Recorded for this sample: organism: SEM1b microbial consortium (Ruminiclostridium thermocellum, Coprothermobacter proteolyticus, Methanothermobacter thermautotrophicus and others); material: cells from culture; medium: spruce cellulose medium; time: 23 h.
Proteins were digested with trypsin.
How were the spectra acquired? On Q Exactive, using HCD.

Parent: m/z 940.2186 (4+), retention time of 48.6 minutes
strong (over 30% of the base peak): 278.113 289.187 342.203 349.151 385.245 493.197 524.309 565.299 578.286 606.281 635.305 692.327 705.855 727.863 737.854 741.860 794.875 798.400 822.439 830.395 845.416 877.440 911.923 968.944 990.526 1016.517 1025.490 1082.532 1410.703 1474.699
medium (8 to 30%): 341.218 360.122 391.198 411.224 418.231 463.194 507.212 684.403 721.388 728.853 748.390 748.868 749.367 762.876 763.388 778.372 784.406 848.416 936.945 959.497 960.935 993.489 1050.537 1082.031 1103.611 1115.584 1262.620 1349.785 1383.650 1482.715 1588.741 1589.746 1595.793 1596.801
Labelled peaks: {"y3 +AAK": 289.187, "y4 +E": 418.231, "y5 +F": 565.299, "y7 +GV": 721.388, "y8 +T": 822.439, "y9 +H": 959.497, "y10 +G": 1016.517, "y11 +V": 1115.584, "y12 +M(ox)": 1262.620, "y14 +PD": 1474.699, "y14++": 737.854, "y15 +N": 1588.741, "y15++": 794.875, "y16++ +A": 830.395, "y17++ +Y": 911.923, "y18++ +N": 968.944, "y19++ +L": 1025.490, "y20++ +I": 1082.031, "b3 +VLE": 342.203, "b4 +C(triox)": 493.197, "b5 +I": 606.281, "b7 +NK": 848.416, "b11": 1383.650, "b11++": 692.327, "b12 +V": 1482.715, "b12++": 741.860, "b13 +I": 1595.793, "b13++": 798.400, "y14-CH4SO": 1410.703, "y14-CH4SO++": 705.855, "y14-H2O++": 728.853, "y15-CH4SO++": 762.876, "y18-CH4SO++": 936.945, "y19-CH4SO++": 993.489, "a5": 578.286, "NY internal": 278.113, "ILN internal": 341.218, "NYA internal": 349.151, "PDM(ox) internal": 360.122, "LNY internal": 391.198, "NYAN internal": 463.194, "LEC(triox)I internal": 507.212, "y20++ isotope": 1082.532, "y15 isotope": 1589.746, "b13 isotope": 1596.801}
Plausible peptides:
#1 VLEC(triox)INKKEYDVIILNYANPDM(ox)VGHTGVFEAAK: probable, 90%
Formula: C166H261N41O54S2
Theoretical neutral mass: 3756.8379 Da
Precursor error: +2.0 ppm
Intensity explained: 76%
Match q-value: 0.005
Organism: Acetivibrio thermocellus
Order taken from the database: V1-E3, N6-K7, K8-D11, P20-D21, G27-V28, A31-K33